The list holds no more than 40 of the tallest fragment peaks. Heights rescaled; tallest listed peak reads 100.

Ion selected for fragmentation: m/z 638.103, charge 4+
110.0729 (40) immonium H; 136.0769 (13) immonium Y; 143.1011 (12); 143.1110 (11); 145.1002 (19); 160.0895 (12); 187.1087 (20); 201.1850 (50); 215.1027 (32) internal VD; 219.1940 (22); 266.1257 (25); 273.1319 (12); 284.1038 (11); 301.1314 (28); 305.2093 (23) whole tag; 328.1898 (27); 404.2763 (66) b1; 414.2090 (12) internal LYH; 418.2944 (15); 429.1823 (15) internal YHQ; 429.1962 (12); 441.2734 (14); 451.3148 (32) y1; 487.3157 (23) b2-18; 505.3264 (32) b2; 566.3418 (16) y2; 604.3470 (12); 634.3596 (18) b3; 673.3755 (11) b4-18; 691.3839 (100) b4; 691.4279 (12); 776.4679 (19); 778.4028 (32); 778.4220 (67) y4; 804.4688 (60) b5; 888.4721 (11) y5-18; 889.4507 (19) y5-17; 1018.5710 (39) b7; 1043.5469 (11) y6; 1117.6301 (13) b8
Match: (itraq8)-VTEGLVDVILYHQPDDK(itraq8) 99%
Explained intensity: 64%
Cleavages seen: 11 of 16
From protein: Heterogeneous nuclear ribonucleoprotein Q (Hnrnpr, Q8VHM5)
Residues: 269-285
Stretches of unproven order: V6-D7, I9-Y11, H12-Q13, P14-D15

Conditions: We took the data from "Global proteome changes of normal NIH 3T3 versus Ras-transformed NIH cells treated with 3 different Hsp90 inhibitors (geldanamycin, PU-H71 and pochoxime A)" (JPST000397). Sample from Mus musculus. Proteins were cut into peptides with trypsin. What were the spectra measured on? TripleTOF 5600.